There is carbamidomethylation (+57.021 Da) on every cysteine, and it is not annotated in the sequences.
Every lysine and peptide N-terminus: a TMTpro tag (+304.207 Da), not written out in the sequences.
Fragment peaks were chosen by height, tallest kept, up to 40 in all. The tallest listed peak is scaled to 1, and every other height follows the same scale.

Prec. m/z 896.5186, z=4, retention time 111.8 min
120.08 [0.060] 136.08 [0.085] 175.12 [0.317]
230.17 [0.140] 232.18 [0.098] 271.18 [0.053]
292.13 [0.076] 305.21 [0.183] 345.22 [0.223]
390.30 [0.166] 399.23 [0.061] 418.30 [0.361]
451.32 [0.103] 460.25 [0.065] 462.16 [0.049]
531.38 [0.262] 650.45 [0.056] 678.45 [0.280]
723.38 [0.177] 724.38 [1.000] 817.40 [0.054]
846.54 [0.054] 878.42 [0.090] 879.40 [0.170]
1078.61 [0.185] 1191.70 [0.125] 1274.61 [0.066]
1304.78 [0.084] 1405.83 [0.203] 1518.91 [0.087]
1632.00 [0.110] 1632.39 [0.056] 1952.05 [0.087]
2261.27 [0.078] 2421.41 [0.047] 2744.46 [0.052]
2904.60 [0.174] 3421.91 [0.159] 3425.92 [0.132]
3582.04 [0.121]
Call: IIFPAAEDKDQDLITIIGKEDAVR
Posterior probability: 0.99
Other possibilities: n/a
Calculated mass: 3582.0490 Da
Mass error: -1.0 ppm
Matched intensity: 50%
Backbone bonds with an ion: 13 of 23
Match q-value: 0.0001
Source protein: Vigilin (Hdlbp, Q8VDJ3)
Position in protein: 761-784
Measured neutral mass: 3582.045 Da
Order not fixed by the main ion series: P4-A5, A6-D12, G18-E20, A22-V23
Annotation: {"b1": 418.30, "y1": 175.12, "b3": 678.45, "b2": 531.38, "y3": 345.22, "y10": 1405.83, "y7": 1078.61, "cleaved tag": 305.21, "a1": 390.30, "y8": 1191.70, "y12": 1632.00, "b12": 1952.05, "y11": 1518.91, "y9": 1304.78, "b15-18": 2261.27, "y4": 460.25, "imm. F": 120.08, "a3": 650.45, "b5": 846.54}

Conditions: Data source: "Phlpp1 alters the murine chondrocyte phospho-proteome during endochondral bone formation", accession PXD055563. The sample was sourced from Mus musculus. Experimental condition: material: chondrocytes; extract: total protein (unenriched); fraction: 10. The protease here was trypsin. Data were collected on Orbitrap Fusion Lumos.